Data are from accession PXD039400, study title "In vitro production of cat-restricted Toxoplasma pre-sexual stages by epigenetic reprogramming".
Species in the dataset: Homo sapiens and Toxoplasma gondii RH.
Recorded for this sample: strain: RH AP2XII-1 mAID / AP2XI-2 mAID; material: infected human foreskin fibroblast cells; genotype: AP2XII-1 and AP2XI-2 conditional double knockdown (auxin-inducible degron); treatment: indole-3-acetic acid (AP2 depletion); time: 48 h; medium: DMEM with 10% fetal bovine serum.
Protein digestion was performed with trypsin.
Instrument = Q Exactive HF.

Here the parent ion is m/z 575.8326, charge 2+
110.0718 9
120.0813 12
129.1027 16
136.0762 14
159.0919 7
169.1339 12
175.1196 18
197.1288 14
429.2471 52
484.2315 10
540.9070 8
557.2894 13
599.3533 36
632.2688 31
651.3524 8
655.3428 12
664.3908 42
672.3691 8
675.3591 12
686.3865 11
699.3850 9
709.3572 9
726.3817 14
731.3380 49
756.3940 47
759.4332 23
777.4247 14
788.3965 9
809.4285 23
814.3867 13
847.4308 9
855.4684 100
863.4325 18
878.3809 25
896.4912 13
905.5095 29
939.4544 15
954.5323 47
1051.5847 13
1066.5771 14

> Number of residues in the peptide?
Peptide length = 10 residues.

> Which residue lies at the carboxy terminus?
Lysine, symbol K.

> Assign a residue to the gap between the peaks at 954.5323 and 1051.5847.
gap=97.0524; residue=proline (P); residue mass=97.0528

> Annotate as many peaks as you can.
655.34: y5, 756.39: y6 +T, 855.47: y7 +V, 954.53: y8 +V, 1051.58: y9 +P, 197.13: b2 +VP, 129.10: y1-H2O, 169.13: a2, 136.08: immonium Y

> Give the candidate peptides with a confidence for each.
{"VPVVTYMTLK": "99%"}
Apparently also in the isolation window: KDC(cam)EVVM(ox)MIGLPGAGK (3+, m/z 574.29): 429.25: y5, 599.35: y7, 632.27: b5, 731.34: b6